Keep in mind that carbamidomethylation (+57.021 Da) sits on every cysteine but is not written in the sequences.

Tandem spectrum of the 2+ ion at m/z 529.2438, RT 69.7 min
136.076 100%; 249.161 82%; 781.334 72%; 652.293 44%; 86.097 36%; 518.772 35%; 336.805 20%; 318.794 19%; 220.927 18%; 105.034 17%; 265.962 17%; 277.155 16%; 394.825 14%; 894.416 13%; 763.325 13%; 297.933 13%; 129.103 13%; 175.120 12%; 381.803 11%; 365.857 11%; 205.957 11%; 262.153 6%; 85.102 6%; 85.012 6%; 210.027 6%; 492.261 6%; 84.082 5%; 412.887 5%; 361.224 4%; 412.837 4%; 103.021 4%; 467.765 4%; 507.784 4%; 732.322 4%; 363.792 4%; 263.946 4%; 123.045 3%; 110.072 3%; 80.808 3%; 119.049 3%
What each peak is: imm L/I 86.097, imm Y 136.076, y1 175.120, a2 249.161, y2 262.153, b2 277.155, y3 361.224, y4 492.261, y5 652.293, y6-H2O 763.325, y6 781.334, y7 894.416
Best hit: YLECMVSR (confidence 0.95)
Mods: only the fixed ones
Precursor mass error: -0.2 ppm
Explained intensity: 60%
Bonds covered: 7 of 7
Observed mass: 1056.473 Da
Residues the ladder does not order: none

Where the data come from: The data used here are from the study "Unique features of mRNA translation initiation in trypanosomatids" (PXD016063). Species listed for the study: Leishmania tarentolae and Trypanosoma cruzi strain CL Brener. Digestion of the proteins employed trypsin. The peptides were measured on Q Exactive.